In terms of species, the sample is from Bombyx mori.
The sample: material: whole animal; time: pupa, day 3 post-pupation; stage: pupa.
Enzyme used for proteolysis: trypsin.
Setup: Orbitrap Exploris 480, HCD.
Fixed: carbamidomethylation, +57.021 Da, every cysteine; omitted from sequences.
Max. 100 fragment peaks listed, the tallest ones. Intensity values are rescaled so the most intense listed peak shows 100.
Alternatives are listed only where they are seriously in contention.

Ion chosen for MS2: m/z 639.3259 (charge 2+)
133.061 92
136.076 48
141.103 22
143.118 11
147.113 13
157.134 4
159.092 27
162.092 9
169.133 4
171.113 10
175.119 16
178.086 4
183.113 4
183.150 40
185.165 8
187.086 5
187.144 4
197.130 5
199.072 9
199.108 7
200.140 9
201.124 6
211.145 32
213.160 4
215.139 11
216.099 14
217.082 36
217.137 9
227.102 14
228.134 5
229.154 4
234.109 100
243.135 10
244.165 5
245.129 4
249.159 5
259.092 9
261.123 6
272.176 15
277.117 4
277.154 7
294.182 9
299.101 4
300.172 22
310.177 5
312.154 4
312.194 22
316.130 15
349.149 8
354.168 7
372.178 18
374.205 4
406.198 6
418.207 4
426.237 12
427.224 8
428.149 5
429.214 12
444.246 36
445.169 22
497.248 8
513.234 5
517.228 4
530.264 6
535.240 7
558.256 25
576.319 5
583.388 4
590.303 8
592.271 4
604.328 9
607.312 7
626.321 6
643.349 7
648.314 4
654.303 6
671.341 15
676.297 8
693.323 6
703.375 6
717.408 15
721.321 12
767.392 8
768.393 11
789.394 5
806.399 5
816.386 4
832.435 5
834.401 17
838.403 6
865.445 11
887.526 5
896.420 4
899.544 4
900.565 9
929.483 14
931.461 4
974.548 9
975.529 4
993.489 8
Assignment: IWEELYPITN
Conf.: 99%
PTMs: none; Elemental formula: C61H88N12O18; Error: +2.6 ppm; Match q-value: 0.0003
Labelled peaks: 133.06 y1; 136.08 imm Y; 159.09 imm W; 183.15 internal PI-CO; 187.14 internal IT-CO; 197.13 internal IT-H2O; 211.15 internal PI; 215.14 internal IT; 216.10 y2-H2O; 217.08 y2-NH3; 234.11 y2; 243.14 internal EL; 249.16 internal LY-CO; 259.09 internal EE; 261.12 internal YP; 272.18 a2; 277.15 internal LY; 294.18 internal PIT-H2O; 300.17 b2; 312.19 internal PIT; 316.13 internal WE; 354.17 internal EEL-H2O; 372.18 internal EEL; 374.21 internal LYP; 406.20 internal ELY; 426.24 y4-H2O; 427.22 y4-NH3; 429.21 b3; 444.25 y4; 530.26 a4; 535.24 internal EELY; 558.26 b4; 607.31 y5; 643.35 a5; 671.34 b5; 703.38 y6-NH3; 834.40 b6; 931.46 b7